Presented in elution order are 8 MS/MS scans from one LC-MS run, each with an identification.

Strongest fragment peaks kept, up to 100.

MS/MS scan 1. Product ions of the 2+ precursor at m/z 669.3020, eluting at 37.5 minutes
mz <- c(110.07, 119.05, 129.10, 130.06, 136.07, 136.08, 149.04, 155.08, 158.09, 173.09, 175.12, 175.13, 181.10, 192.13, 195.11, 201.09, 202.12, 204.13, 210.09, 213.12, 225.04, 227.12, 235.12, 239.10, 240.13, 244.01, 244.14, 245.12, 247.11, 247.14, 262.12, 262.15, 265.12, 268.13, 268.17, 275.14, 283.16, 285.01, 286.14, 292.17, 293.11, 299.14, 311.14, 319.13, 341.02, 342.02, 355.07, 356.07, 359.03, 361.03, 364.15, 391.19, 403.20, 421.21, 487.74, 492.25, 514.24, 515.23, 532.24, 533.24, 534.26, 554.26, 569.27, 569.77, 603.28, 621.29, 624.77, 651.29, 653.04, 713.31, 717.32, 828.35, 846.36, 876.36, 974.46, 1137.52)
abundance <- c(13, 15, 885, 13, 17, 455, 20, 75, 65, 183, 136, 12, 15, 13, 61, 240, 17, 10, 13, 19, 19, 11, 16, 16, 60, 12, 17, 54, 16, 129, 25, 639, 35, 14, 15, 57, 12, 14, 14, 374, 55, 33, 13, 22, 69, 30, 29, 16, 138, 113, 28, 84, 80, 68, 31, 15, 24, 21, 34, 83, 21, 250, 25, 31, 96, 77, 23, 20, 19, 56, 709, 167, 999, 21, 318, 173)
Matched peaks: 175.12 y(1) +R, 262.15 y(2) +S, 391.19 y(3) +E, 554.26 y(4) +Y, 717.32 y(5) +Y, 846.36 y(6) +E, 974.46 y(7) +K, 487.74 y(7)++, 1137.52 y(8) +Y, 569.27 y(8)++, 201.09 b(2) +AE, 364.15 b(3) +Y, 492.25 b(4) +K, 621.29 b(5) +E, 158.09 y(1)-NH3, 244.14 y(2)-H2O, 245.12 y(2)-NH3, 828.35 y(6)-H2O, 603.28 b(5)-H2O, 173.09 a(2), 265.12 int EY-CO, 292.17 int YK, 293.11 int EY, 403.20 int EYK-H2O, 421.21 int EYK, 136.08 Y immonium, 569.77 y(8)++ isotope
Top hit: AEYKEYYESR 0.99

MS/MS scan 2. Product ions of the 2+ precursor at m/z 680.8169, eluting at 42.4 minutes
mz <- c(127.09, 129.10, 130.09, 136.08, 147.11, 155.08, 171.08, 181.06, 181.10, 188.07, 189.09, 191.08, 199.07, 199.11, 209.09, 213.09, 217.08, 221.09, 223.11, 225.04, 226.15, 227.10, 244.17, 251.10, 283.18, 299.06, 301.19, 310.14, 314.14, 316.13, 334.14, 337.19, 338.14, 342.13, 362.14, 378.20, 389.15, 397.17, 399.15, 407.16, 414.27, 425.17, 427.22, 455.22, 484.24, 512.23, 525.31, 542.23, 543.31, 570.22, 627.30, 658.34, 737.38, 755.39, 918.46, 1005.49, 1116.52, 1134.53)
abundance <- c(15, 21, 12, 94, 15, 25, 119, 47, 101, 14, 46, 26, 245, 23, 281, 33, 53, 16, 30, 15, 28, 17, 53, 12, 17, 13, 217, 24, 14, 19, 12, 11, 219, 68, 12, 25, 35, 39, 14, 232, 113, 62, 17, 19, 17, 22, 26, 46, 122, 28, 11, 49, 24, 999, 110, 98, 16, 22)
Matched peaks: 147.11 y(1) +K, 244.17 y(2) +P, 301.19 y(3) +G, 414.27 y(4) +I, 543.31 y(5) +E, 658.34 y(6) +D, 755.39 y(7) +P, 378.20 y(7)++, 918.46 y(8) +Y, 1005.49 y(9) +S, 1134.53 y(10) +E, 227.10 b(2) +EP, 129.10 y(1)-H2O, 130.09 y(1)-NH3, 226.15 y(2)-H2O, 283.18 y(3)-H2O, 525.31 y(5)-H2O, 737.38 y(7)-H2O, 1116.52 y(10)-H2O, 209.09 b(2)-H2O, 338.14 b(3)-H2O, 425.17 b(4)-H2O, 199.11 a(2), 127.09 int GP-CO, 155.08 int GP, 189.09 int ES-CO, 199.07 int ES-H2O, 213.09 int PD, 217.08 int ES, 223.11 int SY-CO, 251.10 int SY, 314.14 int PES, 342.13 int PDE, 455.22 int PDEI, 512.23 int PDEIG, 136.08 Y immonium
Top hit: EPESYPDEIGPK 0.99

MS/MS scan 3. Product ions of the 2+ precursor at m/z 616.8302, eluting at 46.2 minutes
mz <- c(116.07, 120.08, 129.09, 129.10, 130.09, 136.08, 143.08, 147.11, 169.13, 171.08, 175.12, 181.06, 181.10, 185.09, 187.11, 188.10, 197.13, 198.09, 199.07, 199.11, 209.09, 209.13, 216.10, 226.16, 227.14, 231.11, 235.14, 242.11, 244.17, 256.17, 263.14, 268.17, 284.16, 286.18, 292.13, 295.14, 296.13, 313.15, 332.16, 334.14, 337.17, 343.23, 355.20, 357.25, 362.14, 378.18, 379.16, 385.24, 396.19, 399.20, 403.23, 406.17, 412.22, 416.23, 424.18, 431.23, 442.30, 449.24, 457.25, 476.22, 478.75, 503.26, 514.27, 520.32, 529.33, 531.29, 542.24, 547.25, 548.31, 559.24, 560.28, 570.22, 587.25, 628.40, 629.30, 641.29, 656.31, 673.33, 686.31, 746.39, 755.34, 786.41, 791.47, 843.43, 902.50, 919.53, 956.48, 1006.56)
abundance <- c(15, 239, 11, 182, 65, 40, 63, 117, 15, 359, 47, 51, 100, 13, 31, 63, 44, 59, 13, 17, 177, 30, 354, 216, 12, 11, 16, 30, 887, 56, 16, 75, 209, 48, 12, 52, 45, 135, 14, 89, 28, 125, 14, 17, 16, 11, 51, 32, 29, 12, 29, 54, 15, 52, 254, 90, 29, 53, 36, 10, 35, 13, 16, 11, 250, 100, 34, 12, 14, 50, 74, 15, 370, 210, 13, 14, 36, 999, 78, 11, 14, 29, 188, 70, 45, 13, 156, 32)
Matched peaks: 147.11 y(1) +K, 244.17 y(2) +P, 343.23 y(3) +V, 442.30 y(4) +V, 529.33 y(5) +S, 628.40 y(6) +V, 791.47 y(7) +Y, 919.53 y(8) +Q, 1006.56 y(9) +S, 129.10 y(1)-H2O, 130.09 y(1)-NH3, 226.16 y(2)-H2O, 227.14 y(2)-NH3, 256.17 y(5)-H2O++, 902.50 y(8)-NH3, 209.09 b(2)-H2O, 296.13 b(3)-H2O, 424.18 b(4)-H2O, 587.25 b(5)-H2O, 686.31 b(6)-H2O, 199.11 a(2), 268.17 int VSV-H2O, 286.18 int VSV, 295.14 int PSQ-H2O, 313.15 int PSQ, 379.16 int SQY, 385.24 int VSVV, 449.24 int YVSV, 476.22 int PSQY, 136.08 Y immonium
Top hit: EPSQYVSVVPK 0.99

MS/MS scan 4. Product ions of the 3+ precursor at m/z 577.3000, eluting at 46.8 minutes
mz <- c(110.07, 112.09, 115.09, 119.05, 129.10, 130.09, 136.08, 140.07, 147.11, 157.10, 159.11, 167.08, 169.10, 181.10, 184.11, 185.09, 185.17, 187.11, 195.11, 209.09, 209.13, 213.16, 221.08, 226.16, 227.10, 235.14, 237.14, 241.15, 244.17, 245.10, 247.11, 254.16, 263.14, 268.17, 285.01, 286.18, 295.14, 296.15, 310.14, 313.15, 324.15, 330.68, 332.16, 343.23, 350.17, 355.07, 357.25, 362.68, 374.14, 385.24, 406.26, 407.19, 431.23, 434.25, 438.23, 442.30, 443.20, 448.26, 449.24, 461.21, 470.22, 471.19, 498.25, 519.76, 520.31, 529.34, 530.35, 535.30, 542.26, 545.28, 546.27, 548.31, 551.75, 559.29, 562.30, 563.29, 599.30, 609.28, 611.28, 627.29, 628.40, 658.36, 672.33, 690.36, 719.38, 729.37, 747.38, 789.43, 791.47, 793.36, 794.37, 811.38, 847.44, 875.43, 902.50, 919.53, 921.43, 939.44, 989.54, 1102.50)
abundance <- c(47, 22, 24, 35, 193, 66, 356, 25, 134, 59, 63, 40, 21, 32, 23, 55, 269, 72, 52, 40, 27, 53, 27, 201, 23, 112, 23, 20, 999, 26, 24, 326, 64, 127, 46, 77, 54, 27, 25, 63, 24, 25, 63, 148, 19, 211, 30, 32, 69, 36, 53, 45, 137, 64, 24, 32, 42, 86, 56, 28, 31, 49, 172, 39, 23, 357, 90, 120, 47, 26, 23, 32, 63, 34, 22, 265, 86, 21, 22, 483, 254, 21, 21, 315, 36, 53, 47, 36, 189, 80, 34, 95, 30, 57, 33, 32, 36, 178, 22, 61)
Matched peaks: 147.11 y(1) +K, 244.17 y(2) +P, 343.23 y(3) +V, 442.30 y(4) +V, 529.34 y(5) +S, 628.40 y(6) +V, 791.47 y(7) +Y, 919.53 y(8) +Q, 254.16 b(2) +RP, 498.25 b(4) +PM(ox), 627.29 b(5) +E, 362.68 b(6)++ +P, 811.38 b(7) +S, 939.44 b(8) +Q, 470.22 b(8)++, 1102.50 b(9) +Y, 551.75 b(9)++, 129.10 y(1)-H2O, 130.09 y(1)-NH3, 226.16 y(2)-H2O, 902.50 y(8)-NH3, 237.14 b(2)-NH3, 434.25 b(4)-CH4SO, 563.29 b(5)-CH4SO, 609.28 b(5)-H2O, 747.38 b(7)-CH4SO, 793.36 b(7)-H2O, 875.43 b(8)-CH4SO, 921.43 b(8)-H2O, 599.30 a(5), 157.10 int PS-CO, 159.11 int VS-CO, 167.08 int PS-H2O, 169.10 int VS-H2O, 185.09 int PS, 187.11 int VS, 195.11 int PP, 209.09 int EP-H2O, 227.10 int EP, 235.14 int YV-CO, 245.10 int PM(ox), 263.14 int YV, 268.17 int VSV-H2O, 286.18 int VSV, 295.14 int PSQ-H2O, 313.15 int PSQ, 332.16 int YVS-H2O, 350.17 int YVS, 374.14 int PM(ox)E, 385.24 int VSVV, 449.24 int YVSV, 471.19 int PPM(ox)E, 112.09 R-NH3 immonium, 136.08 Y immonium
Top hit: RPPM(ox)EPSQYVSVVPK 0.90

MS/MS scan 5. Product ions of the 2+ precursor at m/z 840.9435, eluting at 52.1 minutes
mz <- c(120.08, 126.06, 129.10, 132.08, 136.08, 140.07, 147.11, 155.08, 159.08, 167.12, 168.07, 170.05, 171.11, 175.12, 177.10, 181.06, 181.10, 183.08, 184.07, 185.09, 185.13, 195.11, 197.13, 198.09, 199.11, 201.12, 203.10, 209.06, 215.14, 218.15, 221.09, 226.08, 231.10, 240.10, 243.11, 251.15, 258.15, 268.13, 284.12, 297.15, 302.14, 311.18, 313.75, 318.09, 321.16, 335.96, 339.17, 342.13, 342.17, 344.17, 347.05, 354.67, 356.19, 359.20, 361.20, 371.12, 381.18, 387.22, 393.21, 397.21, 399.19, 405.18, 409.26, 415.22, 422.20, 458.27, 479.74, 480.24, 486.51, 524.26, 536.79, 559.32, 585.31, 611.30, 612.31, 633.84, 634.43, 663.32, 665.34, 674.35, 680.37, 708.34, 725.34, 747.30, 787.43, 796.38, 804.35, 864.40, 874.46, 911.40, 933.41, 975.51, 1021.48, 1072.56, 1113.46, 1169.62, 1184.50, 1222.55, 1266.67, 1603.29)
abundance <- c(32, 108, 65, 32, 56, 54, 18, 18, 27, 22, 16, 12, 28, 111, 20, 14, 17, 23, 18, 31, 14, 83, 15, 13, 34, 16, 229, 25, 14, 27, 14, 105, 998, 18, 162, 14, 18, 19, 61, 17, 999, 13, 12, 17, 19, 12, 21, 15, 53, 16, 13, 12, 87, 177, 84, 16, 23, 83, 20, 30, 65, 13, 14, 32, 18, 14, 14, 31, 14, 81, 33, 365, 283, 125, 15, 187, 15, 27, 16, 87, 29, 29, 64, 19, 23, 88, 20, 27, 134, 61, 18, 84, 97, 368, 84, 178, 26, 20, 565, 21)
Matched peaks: 175.12 y(1) +R, 359.20 y(3) +PS, 458.27 y(4) +V, 559.32 y(5) +T, 674.35 y(6) +D, 787.43 y(7) +L, 874.46 y(8) +S, 975.51 y(9) +T, 1072.56 y(10) +P, 536.79 y(10)++, 1169.62 y(11) +P, 585.31 y(11)++, 1266.67 y(12) +P, 633.84 y(12)++, 231.10 b(2) +TE, 302.14 b(3) +A, 415.22 b(4) +L, 342.17 y(3)-NH3, 479.74 y(9)-NH3++, 284.12 b(3)-H2O, 397.21 b(4)-H2O, 203.10 a(2), 387.22 a(4), 167.12 int PP-CO, 171.11 int PT-CO, 181.10 int PT-H2O, 185.09 int PS, 185.13 int AL, 195.11 int PP, 197.13 int VP, 199.11 int PT, 201.12 int SL, 393.21 int PPPT, 480.24 int PPPTS
Top hit: TEALPPPTSLDTVPSR 0.99

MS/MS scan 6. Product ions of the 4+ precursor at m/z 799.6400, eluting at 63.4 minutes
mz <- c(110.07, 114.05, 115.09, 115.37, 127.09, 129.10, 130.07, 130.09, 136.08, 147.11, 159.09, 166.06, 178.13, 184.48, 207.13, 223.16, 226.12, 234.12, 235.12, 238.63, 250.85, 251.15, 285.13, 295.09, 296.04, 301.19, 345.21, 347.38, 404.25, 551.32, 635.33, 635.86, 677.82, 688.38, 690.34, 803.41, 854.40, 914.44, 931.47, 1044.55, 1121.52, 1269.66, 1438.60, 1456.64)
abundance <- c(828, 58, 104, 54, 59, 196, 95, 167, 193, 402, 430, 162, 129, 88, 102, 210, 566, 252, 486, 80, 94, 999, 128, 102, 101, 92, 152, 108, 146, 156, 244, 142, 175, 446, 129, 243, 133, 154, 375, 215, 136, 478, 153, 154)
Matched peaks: 147.11 y(1) +K, 404.25 y(4) +SAV, 551.32 y(5) +F, 688.38 y(6) +H, 803.41 y(7) +D, 931.47 y(8) +Q, 1044.55 y(9) +L, 1269.66 y(11) +PQ, 635.33 y(11)++, 251.15 b(2) +LH, 677.82 b(11)++, 129.10 y(1)-H2O, 130.09 y(1)-NH3, 914.44 y(8)-NH3, 223.16 a(2), 207.13 int PH-CO, 226.12 int PQ, 235.12 int PH, 285.13 int FH, 110.07 H immonium, 159.09 W immonium
Top hit: LHNNEVFHEPHIADSWPQLQDHFSAVK 0.90

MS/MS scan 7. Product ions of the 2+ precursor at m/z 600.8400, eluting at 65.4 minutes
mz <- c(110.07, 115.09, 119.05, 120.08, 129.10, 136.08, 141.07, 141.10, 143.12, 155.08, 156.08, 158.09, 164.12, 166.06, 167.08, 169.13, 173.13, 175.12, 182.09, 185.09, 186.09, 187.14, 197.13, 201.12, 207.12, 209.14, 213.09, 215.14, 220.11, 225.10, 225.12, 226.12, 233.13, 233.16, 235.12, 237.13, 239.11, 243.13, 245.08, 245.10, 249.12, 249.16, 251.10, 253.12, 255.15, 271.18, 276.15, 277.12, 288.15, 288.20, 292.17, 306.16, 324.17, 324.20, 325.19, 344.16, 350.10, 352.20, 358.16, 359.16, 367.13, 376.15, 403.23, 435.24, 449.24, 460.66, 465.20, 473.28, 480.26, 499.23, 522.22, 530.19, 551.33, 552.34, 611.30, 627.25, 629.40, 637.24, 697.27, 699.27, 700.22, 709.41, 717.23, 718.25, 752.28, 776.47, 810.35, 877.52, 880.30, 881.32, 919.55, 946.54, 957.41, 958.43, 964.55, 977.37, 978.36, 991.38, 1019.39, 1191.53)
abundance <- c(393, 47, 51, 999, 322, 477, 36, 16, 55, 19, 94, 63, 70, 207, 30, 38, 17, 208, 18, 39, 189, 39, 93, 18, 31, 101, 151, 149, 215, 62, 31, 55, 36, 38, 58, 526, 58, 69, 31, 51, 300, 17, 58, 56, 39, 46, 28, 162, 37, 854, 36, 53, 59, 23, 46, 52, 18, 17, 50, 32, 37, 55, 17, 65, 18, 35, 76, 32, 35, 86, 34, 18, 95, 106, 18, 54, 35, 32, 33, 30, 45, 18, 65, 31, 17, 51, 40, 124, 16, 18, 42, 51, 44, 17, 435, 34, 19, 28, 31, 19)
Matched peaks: 175.12 y(1) +R, 288.20 y(2) +L, 403.23 y(3) +D, 629.40 y(5) +LI, 776.47 y(6) +F, 877.52 y(7) +T, 964.55 y(8) +S, 237.13 b(2) +VH, 324.17 b(3) +S, 158.09 y(1)-NH3, 271.18 y(2)-NH3, 946.54 y(8)-H2O, 306.16 b(3)-H2O, 209.14 a(2), 225.10 int HS, 249.12 int TF, 449.24 int STFL, 110.07 H immonium, 120.08 F immonium
Top hit: VHSTFLIDLR 0.99

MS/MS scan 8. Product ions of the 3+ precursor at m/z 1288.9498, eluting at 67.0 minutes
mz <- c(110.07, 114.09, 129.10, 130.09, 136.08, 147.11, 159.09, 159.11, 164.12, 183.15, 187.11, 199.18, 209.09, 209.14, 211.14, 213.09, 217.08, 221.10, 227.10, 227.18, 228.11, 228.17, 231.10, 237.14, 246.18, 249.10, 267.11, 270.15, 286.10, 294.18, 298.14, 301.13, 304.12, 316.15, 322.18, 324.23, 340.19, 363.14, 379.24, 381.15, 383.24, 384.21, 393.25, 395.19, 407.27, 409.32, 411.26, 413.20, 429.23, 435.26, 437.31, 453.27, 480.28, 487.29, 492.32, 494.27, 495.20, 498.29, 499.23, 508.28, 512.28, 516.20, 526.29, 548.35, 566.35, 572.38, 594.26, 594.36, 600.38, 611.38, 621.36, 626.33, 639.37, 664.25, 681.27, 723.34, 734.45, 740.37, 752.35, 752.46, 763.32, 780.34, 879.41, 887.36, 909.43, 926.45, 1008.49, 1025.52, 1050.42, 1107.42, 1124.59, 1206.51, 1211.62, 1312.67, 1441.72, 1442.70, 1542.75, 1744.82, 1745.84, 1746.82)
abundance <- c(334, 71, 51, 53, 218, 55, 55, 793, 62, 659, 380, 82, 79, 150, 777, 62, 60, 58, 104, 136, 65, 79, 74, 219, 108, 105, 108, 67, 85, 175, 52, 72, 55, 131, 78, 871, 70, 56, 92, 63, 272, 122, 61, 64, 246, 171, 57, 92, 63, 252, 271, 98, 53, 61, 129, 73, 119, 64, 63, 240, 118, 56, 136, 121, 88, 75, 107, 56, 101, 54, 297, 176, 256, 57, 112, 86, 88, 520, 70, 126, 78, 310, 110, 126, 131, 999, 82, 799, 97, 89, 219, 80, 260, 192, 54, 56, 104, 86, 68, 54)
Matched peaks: 147.11 y(1) +K, 246.18 y(2) +V, 383.24 y(3) +H, 512.28 y(4) +E, 626.33 y(5) +N, 740.37 y(6) +N, 926.45 y(7) +W, 1025.52 y(8) +V, 1124.59 y(9) +V, 1211.62 y(10) +S, 1312.67 y(11) +T, 1441.72 y(12) +E, 1542.75 y(13) +T, 1744.82 y(15) +SD, 187.11 b(2) +SV, 316.15 b(3) +E, 413.20 b(4) +P, 526.29 b(5) +L, 639.37 b(6) +L, 752.46 b(7) +I, 129.10 y(1)-H2O, 130.09 y(1)-NH3, 228.17 y(2)-H2O, 494.27 y(4)-H2O, 723.34 y(6)-NH3, 909.43 y(7)-NH3, 1008.49 y(8)-NH3, 298.14 b(3)-H2O, 395.19 b(4)-H2O, 508.28 b(5)-H2O, 621.36 b(6)-H2O, 734.45 b(7)-H2O, 159.11 a(2), 498.29 a(5), 611.38 a(6), 183.15 int PL-CO, 199.18 int LL-CO, 209.09 int EP-H2O, 209.14 int HV-CO, 211.14 int PL, 213.09 int TE-H2O, 217.08 int DT, 227.10 int EP, 227.18 int LL, 231.10 int TE, 237.14 int HV, 249.10 int EH-H2O, 267.11 int EH, 286.10 int SDT-H2O, 301.13 int HY, 304.12 int SDT, 322.18 int EPL-H2O, 324.23 int PLL, 340.19 int EPL, 363.14 int NEH-H2O, 381.15 int NEH, 437.31 int PLLI, 453.27 int EPLL, 487.29 int LIYP, 495.20 int NNEH, 499.23 int YPTH, 600.38 int PLLIY, 110.07 H immonium, 136.08 Y immonium, 159.09 W immonium
Top hit: SVEPLLIYPTHYTGDDGYVSDTETSVVWNNEHVK 0.99

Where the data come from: This sample is of Homo sapiens origin. The experiment used HCD for fragmentation.